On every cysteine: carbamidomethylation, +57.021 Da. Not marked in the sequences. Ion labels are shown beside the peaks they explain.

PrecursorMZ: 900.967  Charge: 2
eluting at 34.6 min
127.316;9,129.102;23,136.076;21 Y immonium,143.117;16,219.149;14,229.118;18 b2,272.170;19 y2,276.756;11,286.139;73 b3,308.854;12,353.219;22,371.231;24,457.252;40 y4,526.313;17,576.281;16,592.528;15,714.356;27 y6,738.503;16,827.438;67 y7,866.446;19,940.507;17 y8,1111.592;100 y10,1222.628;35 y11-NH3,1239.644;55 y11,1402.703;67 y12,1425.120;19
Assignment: LDGIYQGNIIQEGQPR (confidence 99%)
Modifications: none
Calculated mass: 1799.9166 Da
Backbone bonds with an ion: 10 of 15
From protein: CDP-glycerol:poly(Glycerophosphate) glycerophosphotransferase (ANACAC_00191, B0M989)
Position in protein: 197-212
Precursor neutral mass: 1799.919 Da
Residues the ladder does not order: L1-D2, G7-N8, Q11-E12, G13-Q14, P15-R16

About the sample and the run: Organisms in this study: Anaerostipes caccae and Pseudoramibacter alactolyticus. Sample conditions: material: cells; time: mid-exponential phase. Protease: trypsin. Measured on Q Exactive (HCD).